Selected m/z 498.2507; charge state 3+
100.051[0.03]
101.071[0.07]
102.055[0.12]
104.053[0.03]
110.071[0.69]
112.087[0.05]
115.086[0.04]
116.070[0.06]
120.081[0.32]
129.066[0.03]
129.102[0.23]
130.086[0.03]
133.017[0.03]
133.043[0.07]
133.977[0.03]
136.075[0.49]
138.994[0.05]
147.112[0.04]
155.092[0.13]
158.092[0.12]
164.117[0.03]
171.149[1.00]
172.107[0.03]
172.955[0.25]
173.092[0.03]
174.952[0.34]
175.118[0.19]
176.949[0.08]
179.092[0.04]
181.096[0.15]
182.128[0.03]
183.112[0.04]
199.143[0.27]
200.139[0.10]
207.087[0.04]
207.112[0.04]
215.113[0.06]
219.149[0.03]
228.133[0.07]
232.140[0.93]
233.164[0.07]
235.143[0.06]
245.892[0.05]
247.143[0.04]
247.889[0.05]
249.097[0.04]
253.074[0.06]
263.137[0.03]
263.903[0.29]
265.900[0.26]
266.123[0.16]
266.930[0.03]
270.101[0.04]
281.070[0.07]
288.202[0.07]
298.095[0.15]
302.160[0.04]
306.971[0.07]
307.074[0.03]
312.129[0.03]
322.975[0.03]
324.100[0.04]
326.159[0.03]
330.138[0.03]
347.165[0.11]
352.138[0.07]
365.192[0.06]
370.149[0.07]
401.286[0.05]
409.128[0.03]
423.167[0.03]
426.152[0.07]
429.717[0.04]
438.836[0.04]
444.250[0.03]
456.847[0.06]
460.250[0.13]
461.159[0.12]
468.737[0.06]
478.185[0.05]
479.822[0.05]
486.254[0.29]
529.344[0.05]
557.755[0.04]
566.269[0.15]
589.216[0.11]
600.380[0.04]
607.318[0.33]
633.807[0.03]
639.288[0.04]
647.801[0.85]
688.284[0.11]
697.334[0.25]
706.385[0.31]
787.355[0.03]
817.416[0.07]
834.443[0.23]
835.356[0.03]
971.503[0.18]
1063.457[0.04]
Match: VVYC(cam)HQVFLDGR
How sure: firm, 99%
Precursor error: +0.7 ppm; Explained intensity: 68%; Bond coverage: 11 of 11; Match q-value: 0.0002; Order not fixed by the main ion series: none
Marked peaks:
mz,ion
171.149,a2
232.140,y2
647.801,y10^2
110.071,H immonium
136.075,Y immonium
607.318,y5
120.081,F immonium
706.385,y6
486.254,y8^2
199.143,b2
697.334,y11^2
834.443,y7
175.118,y1
971.503,y8
266.123,HQ internal
298.095,C(cam)H internal
566.269,y9^2
460.250,y4
461.159,YC(cam)H internal
158.092,y1-17
347.165,y3
589.216,YC(cam)HQ internal
200.139,QV-28 internal
228.133,QV internal
426.152,C(cam)HQ internal
133.043,C(cam) immonium
817.416,y7-17
101.071,Q immonium
215.113,y2-17
235.143,VY-28 internal
365.192,HQV internal
112.087,R-17 immonium
557.755,y9-17^2
270.101,C(cam)H-28 internal
324.100,YC(cam) internal
247.143,VF internal
639.288,y10-17^2
423.167,VYC(cam) internal
263.137,VY internal
219.149,VF-28 internal
787.355,b6
330.138,y3-17

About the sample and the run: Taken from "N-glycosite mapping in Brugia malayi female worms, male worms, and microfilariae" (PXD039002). The origin of the sample is Brugia malayi. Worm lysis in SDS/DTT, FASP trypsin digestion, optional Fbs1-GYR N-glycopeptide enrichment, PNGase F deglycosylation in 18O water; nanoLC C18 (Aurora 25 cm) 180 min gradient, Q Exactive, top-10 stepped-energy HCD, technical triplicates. Experimental condition: material: whole worms; time: adult male; treatment: PNGase F deglycosylation in 18O water; extract: total tryptic peptides (no enrichment). Enzyme used for proteolysis: trypsin. The experiment used Q Exactive as its mass spectrometer.